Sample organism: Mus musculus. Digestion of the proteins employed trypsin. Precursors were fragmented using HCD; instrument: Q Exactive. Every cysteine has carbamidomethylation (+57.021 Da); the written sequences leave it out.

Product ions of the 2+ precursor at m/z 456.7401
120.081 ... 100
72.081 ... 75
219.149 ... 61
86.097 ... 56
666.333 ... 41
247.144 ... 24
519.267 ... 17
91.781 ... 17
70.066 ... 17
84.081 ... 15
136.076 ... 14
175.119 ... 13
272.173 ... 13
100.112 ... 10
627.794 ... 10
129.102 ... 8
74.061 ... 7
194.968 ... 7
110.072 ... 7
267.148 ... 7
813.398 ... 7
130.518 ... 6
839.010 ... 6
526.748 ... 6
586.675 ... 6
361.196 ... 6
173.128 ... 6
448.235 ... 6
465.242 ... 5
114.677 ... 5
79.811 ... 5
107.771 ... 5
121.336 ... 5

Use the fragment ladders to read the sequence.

A neutral mass of 911.466 Da follows from the precursor at m/z 456.7401 with charge 2+.

y series, read from the C-terminus, beginning at water plus a proton (19.018):
y1 175.119: +156.101 = R
y2 361.196: +186.077 = W
y3 448.235: +87.039 = S
y4 519.267: +71.032 = A
y5 666.333: +147.066 = F
y6 813.398: +147.065 = F
Step from the final y ion to the whole peptide (MH+): 99.07 = V

b series, reading in from the N-terminus, initial value a proton (1.007):
b2 247.144: +246.137 = perhaps F + V (order unknown)
b4 465.242: +218.098 = perhaps A + F (order unknown)
From the final b ion to the whole peptide (MH+ minus water): 429.22 = an unassigned stretch

The matched peptide is VFFASWR, calculated mass 911.465 Da.

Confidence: 99%
Annotated peaks:
| m/z | ion |
|---|---|
| 72.08 | Imm-V |
| 120.08 | Imm-F |
| 175.12 | y1 |
| 219.15 | a2 |
| 247.14 | b2 |
| 361.20 | y2 |
| 448.24 | y3 |
| 465.24 | b4 |
| 519.27 | y4 |
| 666.33 | y5 |
| 813.40 | y6 |